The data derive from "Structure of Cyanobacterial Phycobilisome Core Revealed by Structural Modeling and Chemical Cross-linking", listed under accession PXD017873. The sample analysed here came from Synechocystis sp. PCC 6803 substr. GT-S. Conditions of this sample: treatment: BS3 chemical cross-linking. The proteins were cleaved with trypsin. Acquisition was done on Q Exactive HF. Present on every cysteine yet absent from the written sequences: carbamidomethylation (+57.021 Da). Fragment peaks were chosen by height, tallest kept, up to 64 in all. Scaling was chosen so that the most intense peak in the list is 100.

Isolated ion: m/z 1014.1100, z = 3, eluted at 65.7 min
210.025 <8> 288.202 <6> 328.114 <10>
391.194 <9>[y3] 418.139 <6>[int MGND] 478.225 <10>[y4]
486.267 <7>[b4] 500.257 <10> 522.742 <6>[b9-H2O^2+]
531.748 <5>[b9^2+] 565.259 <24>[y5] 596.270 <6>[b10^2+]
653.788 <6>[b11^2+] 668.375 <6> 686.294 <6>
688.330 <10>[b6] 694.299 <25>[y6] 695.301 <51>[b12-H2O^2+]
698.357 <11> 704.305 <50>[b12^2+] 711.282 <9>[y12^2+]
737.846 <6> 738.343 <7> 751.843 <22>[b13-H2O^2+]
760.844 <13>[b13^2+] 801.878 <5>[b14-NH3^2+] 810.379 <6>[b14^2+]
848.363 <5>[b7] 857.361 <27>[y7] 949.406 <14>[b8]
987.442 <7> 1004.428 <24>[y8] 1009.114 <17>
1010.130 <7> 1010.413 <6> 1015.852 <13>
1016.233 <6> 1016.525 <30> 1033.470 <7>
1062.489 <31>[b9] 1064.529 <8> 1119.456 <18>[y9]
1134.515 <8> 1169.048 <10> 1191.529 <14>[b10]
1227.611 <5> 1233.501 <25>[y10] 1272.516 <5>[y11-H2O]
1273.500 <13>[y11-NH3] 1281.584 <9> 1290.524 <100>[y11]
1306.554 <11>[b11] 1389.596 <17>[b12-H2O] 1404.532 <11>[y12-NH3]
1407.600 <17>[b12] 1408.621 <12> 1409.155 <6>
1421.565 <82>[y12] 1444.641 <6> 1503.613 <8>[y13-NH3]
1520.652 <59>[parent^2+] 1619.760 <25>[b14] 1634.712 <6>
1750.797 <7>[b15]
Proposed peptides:
* SRIESDCTIEDTLVMGNDFYESSSER | confident
Formula: C124H194N34O51S2
Calculated monoisotopic mass: 3039.3074 Da
Matched intensity: 77%
Bond coverage: 19 of 25
Protein: Glucose-1-phosphate adenylyltransferase (glgC, P52415)
Species: Synechocystis sp.
Observed mass: 3039.308 Da